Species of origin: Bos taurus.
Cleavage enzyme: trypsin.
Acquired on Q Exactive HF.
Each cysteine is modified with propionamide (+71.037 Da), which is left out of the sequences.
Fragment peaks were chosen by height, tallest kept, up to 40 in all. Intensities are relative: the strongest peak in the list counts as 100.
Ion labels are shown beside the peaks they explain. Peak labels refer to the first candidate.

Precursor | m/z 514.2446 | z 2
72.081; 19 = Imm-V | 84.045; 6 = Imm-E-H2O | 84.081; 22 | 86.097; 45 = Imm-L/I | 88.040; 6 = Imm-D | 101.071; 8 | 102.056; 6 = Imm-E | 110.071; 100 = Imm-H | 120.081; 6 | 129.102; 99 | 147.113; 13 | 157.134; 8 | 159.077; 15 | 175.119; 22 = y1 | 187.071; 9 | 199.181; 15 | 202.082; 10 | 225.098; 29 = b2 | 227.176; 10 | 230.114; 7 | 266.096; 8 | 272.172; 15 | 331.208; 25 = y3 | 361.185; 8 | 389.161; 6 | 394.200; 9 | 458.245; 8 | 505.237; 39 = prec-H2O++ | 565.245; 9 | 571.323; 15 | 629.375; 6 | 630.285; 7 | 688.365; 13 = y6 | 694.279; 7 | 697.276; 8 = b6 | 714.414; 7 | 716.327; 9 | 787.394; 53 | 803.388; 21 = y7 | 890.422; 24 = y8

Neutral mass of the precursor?
Multiplying (m/z − 1.00728) by 2 gives a neutral mass of 1026.475 Da.

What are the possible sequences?
HSDLEDVGR (99%)

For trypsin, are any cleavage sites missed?
There are none.

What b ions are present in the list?
b2 and b6.